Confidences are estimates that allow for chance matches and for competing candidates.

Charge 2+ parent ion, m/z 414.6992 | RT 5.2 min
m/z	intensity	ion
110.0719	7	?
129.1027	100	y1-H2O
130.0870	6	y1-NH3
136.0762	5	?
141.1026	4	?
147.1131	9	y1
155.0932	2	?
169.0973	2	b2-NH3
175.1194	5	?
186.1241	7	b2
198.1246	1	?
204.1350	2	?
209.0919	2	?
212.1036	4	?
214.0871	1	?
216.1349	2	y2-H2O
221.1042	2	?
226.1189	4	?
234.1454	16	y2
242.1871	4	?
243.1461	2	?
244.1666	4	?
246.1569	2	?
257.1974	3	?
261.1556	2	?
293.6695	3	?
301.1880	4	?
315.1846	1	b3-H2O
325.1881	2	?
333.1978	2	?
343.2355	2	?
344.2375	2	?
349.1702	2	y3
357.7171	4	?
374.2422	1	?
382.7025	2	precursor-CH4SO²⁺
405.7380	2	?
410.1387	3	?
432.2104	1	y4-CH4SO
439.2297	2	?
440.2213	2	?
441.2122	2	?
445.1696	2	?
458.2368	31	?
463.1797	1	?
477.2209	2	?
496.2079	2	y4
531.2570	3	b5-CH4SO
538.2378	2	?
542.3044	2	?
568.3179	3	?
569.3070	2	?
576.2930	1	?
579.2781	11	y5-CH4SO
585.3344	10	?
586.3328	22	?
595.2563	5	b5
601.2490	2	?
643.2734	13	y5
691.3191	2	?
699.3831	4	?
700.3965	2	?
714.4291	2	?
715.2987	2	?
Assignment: GKFM[Oxidation]DSK
Match confidence: firm, 99%
Modifications: oxidation on M4
Molecular formula: C35H57N9O12S
Monoisotopic mass: 827.3847 Da
Backbone bonds with an ion: 5 of 6
From protein: Fibronectin type-III domain-containing protein (LOC110437898, A0AB32TFN5)
Protein positions: 1152-1158
Taxon: Danio rerio

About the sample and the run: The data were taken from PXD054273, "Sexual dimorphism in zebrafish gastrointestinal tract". Sample: Danio rerio. Conditions of this sample: material: gastrointestinal tract. Enzyme used for proteolysis: trypsin. Mass spectrometer Q Exactive HF, fragmentation HCD.